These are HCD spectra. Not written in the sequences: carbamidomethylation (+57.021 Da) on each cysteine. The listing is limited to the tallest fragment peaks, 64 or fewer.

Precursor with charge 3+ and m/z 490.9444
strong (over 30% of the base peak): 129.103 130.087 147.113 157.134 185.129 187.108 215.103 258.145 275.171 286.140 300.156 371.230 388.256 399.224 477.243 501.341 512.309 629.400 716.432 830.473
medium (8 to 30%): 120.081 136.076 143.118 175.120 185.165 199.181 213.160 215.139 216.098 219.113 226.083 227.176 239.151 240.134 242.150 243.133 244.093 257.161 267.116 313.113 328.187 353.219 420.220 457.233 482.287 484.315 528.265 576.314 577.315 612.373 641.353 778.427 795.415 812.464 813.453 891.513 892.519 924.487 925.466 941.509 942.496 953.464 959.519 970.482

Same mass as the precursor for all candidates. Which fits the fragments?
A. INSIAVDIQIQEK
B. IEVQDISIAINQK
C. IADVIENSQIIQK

C = IADVIENSQIIQK. The b and y ion matches total 1 for A, 3 for B and 14 for C.

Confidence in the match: confident
Fragment assignments:
| m/z | ion |
|---|---|
| 147.11 | y1 |
| 275.17 | y2 |
| 388.26 | y3 |
| 501.34 | y4 |
| 629.40 | y5 |
| 716.43 | y6 |
| 830.47 | y7 |
| 959.52 | y8 |
| 185.13 | b2 |
| 300.16 | b3 |
| 399.22 | b4 |
| 512.31 | b5 |
| 641.35 | b6 |
| 970.48 | b9 |
| 129.10 | y1-H2O |
| 130.09 | y1-NH3 |
| 257.16 | y2-H2O |
| 258.15 | y2-NH3 |
| 371.23 | y3-NH3 |
| 484.32 | y4-NH3 |
| 612.37 | y5-NH3 |
| 812.46 | y7-H2O |
| 813.45 | y7-NH3 |
| 941.51 | y8-H2O |
| 942.50 | y8-NH3 |
| 953.46 | b9-NH3 |
| 157.13 | a2 |
| 185.17 | int(VI-CO) |
| 187.11 | int(DV-CO) |
| 199.18 | int(II-CO) |
| 213.16 | int(VI) |
| 215.10 | int(DV) |
| 215.14 | int(IE-CO) |
| 216.10 | int(SQ) |
| 226.08 | int(EN-H2O) |
| 227.18 | int(II) |
| 242.15 | int(QI) |
| 243.13 | int(IE) |
| 244.09 | int(EN) |
| 286.14 | int(ADV) |
| 328.19 | int(DVI) |
| 457.23 | int(DVIE) |